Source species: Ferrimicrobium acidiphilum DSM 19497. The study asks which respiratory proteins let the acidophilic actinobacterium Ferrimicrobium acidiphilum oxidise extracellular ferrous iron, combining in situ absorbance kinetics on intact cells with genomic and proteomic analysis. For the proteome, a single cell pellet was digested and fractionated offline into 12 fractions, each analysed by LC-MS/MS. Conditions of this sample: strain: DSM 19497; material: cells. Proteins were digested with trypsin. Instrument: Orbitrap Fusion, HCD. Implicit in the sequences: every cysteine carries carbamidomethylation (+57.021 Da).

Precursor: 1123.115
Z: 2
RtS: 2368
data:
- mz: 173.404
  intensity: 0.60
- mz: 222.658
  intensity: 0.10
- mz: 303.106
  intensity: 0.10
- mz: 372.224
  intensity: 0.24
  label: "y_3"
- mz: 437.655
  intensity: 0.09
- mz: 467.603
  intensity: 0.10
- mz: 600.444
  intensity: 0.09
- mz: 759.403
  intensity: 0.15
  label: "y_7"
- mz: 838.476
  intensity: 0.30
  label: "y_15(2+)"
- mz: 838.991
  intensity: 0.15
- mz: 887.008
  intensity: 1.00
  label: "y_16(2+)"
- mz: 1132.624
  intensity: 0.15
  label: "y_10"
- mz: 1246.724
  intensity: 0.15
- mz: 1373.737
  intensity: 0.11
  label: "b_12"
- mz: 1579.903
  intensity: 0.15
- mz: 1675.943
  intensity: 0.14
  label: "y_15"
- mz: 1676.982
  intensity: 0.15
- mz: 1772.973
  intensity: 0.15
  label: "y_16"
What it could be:
1) TLEEPPPHVIFILATTNPQK (confidence 90%)
Calculated mass: 2244.2154 Da; Explained intensity: 57%; Bond coverage: 6 of 19; Source protein: DNA polymerase III subunit gamma/tau (dnaX2, A0A0D8FWC9); Stretches of unproven order: T1-E4, P6-I10, F11-I12, A14-N17, P18-K20